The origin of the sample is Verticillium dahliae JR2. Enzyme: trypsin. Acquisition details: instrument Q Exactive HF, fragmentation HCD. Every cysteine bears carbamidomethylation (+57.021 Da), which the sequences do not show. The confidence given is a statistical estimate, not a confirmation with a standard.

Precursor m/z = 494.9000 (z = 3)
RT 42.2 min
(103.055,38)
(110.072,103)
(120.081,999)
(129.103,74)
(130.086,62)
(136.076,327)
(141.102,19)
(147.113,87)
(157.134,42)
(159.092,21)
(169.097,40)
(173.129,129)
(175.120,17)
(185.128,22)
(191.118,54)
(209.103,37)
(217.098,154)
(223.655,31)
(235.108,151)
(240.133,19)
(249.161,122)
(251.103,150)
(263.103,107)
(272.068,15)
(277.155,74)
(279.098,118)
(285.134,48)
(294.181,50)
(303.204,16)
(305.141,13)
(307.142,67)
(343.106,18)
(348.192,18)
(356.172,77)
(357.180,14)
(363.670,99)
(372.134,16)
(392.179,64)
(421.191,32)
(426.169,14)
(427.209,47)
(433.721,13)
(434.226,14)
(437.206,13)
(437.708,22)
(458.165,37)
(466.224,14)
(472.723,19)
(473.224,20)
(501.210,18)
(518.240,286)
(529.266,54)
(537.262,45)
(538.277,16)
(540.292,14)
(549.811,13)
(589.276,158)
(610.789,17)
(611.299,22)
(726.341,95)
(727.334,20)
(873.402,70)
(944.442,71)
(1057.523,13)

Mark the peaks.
{"immonium H": 110.072, "immonium F": 120.081, "y1-H2O": 129.103, "y1-NH3": 130.086, "immonium Y": 136.076, "internal-AP-CO": 141.102, "y1": 147.113, "internal-LA-CO": 157.134, "internal-AP": 169.097, "internal-LA": 185.128, "internal-HA": 209.103, "a2": 235.108, "internal-YL-CO": 249.161, "internal-DY-CO": 251.103, "b2": 263.103, "internal-YL": 277.155, "internal-DY": 279.098, "internal-FH": 285.134, "y2": 307.142, "internal-YLA": 348.192, "internal-AFH": 356.172, "y6++": 363.670, "internal-PNC": 372.134, "internal-DYL": 392.179, "y3": 421.191, "b3": 426.169, "internal-AFHA": 427.209, "y7++": 437.206, "y8++": 472.723, "y8++ isotope": 473.224, "y4-NH3": 501.210, "y4": 518.240, "y9++": 529.266, "y5": 589.276, "y6": 726.341, "y7": 873.402, "y8": 944.442, "y9": 1057.523}

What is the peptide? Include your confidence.
FDYLAFHAPNCK
Certainty: 0.99

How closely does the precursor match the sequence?
We calculate m/z 494.8993, so the error is +1.3 ppm.

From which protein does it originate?
Hydroxymethylglutaryl-CoA synthase (VDGE_10091, A0A444RLL0), residues 289 to 300; number of other genes with the same peptide: 1.